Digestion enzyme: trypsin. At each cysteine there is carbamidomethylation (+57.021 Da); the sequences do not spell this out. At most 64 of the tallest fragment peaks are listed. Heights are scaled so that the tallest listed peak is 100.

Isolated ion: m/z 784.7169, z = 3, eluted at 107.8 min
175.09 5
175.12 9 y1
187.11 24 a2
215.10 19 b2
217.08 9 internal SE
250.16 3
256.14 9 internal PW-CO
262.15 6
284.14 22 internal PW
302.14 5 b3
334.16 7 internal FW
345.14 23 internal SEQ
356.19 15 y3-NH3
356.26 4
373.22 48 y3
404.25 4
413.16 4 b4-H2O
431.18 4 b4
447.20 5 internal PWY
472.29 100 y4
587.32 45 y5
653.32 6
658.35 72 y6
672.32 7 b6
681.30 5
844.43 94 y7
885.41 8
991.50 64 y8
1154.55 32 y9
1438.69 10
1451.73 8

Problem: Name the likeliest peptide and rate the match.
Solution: DVSEQIGVSPWYFWADVPTR
Certainty: firm

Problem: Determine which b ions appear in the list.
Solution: b2, b3, b4 and b6.